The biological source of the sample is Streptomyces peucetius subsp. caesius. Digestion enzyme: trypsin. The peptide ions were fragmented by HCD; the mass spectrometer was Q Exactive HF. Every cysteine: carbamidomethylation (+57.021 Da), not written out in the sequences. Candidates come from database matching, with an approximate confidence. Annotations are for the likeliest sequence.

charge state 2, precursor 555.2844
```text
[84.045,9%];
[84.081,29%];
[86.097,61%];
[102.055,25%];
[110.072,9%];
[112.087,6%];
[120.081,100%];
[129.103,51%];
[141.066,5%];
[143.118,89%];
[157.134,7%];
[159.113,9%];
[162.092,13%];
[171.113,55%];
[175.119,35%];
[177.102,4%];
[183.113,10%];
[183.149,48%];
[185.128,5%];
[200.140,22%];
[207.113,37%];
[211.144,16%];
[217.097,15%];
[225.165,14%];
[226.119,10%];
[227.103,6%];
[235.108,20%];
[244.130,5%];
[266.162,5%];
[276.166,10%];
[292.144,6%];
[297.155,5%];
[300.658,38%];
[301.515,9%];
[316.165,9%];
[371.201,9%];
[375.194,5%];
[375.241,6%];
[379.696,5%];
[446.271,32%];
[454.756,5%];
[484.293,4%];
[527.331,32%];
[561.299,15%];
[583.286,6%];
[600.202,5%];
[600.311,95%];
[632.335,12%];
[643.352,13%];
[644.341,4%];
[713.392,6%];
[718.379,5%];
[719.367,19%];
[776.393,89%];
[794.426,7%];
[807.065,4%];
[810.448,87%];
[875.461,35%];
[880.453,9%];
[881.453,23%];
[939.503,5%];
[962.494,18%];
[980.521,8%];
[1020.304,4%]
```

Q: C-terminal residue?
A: Arginine, i.e. R.

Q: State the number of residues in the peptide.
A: The peptide has 11 residues.

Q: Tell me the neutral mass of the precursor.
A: A neutral mass of 1108.554 Da follows from (m/z − 1.00728) × 2.

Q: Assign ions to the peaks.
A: 175.119 y1 +R, 276.166 y2 +T, 375.241 y3 +V, 446.271 y4 +A, 561.299 y5 +D, 632.335 y6 +A, 719.367 y7 +S, 776.393 y8 +G, 875.461 y9 +V, 962.494 y10 +S, 235.108 b2 +FS, 379.696 y8-H2O 2+, 217.097 b2-H2O, 316.165 b3-H2O, 207.113 a2, 226.119 int SVG-H2O, 244.130 int SVG, 112.087 imm(R-NH3), 120.081 imm(F)

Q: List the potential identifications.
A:
  FSVGSADAVTR | 99%

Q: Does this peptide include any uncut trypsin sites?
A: Missed cleavages: none.